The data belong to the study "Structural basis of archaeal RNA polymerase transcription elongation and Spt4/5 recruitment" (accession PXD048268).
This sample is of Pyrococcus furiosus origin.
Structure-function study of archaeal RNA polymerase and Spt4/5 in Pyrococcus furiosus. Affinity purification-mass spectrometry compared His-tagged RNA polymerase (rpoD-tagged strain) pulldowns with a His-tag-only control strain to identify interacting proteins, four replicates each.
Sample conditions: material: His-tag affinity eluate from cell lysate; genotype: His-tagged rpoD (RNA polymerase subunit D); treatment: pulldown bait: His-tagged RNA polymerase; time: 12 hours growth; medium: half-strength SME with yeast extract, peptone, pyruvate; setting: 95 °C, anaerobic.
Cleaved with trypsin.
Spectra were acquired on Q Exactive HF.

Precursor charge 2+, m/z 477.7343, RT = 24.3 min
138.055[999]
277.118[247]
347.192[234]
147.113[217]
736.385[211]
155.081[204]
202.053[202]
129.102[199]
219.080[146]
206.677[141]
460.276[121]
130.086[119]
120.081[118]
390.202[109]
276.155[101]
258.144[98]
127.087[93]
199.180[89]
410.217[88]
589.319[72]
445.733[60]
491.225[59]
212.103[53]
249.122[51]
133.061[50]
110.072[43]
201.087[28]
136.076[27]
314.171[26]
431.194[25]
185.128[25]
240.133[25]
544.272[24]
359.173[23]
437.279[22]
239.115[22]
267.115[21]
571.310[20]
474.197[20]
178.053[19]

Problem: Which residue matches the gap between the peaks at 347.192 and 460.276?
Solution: Taking the difference yields 113.084, in agreement with leucine or isoleucine (L/I), residue mass 113.084.

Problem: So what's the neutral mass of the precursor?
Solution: 953.454 Da, i.e. (m/z − 1.00728) × 2.

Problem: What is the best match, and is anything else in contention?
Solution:
1. AM(ox)FEIAEK, confident, 99%

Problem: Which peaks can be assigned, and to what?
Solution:
- 147.113: y1
- 276.155: y2
- 347.192: y3
- 460.276: y4
- 589.319: y5
- 736.385: y6
- 219.080: b2
- 129.102: y1-H2O
- 130.086: y1-NH3
- 258.144: y2-H2O
- 571.310: y5-H2O
- 155.081: b2-CH4SO
- 431.194: b4-CH4SO
- 544.272: b5-CH4SO
- 445.733: precursor-CH4SO++
- 314.171: int. EIA
- 390.202: int. FEI
- 120.081: imm(F)

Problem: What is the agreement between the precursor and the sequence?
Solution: The calculated m/z comes out at 477.7337, for an error of +1.3 ppm.

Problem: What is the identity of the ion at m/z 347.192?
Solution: Peak at m/z 347.192, assigned y3: the last 3 residues (AEK), charge 1+.

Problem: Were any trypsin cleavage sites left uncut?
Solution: No.

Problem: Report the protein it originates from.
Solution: Glyceraldehyde-3-phosphate dehydrogenase (gap, P61879), residues 312 to 319.